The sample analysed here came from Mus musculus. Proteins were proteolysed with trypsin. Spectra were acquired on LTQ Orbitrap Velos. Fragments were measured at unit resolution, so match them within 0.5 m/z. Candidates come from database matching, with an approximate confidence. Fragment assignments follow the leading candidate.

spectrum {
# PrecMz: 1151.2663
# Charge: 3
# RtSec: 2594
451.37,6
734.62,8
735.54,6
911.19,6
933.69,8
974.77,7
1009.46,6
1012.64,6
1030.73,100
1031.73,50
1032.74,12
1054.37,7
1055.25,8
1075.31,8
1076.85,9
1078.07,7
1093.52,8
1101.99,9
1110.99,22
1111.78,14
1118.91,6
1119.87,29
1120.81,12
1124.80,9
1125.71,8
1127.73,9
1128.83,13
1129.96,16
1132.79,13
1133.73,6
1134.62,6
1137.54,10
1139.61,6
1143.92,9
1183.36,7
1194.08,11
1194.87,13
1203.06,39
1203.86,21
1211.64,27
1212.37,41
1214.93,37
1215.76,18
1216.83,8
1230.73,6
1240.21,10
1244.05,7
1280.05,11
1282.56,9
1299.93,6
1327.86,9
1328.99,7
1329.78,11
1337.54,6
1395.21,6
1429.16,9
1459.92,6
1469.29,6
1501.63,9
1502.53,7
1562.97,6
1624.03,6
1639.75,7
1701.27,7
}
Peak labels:
y3 +EFR	451.37
y6 +GLI	734.62
y8 +AQ	933.69
y9 +P	1030.73
y10 +L	1143.92
y11 +A	1214.93
y12 +I	1327.86
y13 +T	1429.16
y16 +SGQ	1701.27
y34^3	1075.31
b10	974.77
b15	1299.93
b19	1624.03
b25^2	1119.87
b33^2	1501.63
b35^2 +EF	1639.75
b13-18	1127.73
b13-17	1128.83
b21-18^2	911.19
b24-18^2	1054.37
b25-18^2	1110.99
y25^2 or b27^2	1211.64
y11 13C	1215.76
y12 13C	1328.99
Suggested sequence: QTVNRGGGGFGGGPGPGGLQSGQTIALPAQGLIEFR - 90%
Elemental formula: C150H239N47O47 | Neutral mass: 3450.777 Da | Residues whose order the peaks leave open: Q1-T2, V3-F10, G11-G15, P16-L19, S21-Q23, A29-Q30, G31-I33, E34-F35